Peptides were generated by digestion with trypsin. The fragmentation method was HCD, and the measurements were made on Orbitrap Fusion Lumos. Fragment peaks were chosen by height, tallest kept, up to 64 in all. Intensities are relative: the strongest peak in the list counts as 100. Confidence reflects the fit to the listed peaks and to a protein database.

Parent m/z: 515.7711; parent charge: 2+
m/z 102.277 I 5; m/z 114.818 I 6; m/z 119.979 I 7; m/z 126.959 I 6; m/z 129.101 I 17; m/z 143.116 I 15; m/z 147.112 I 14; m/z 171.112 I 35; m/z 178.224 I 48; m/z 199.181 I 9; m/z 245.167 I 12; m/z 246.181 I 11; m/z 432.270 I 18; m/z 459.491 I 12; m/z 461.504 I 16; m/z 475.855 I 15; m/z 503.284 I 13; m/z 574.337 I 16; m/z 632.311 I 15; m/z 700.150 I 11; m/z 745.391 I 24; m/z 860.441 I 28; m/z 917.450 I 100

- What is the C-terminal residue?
  Lysine (K)

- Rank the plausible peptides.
  LGDGNAAWVK
Posterior probability: 99%

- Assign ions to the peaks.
  917.450: y9, 171.112: b2, 860.441: y8, 745.391: y7, 129.101: y1-H2O, 574.337: y5, 143.116: a2, 147.112: y1, 246.181: y2

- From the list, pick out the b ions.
  b2.

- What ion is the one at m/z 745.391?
  What appears at m/z 745.391 is y7, namely the last 7 residues (GNAAWVK), charge 1+.

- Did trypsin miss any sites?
  None were missed.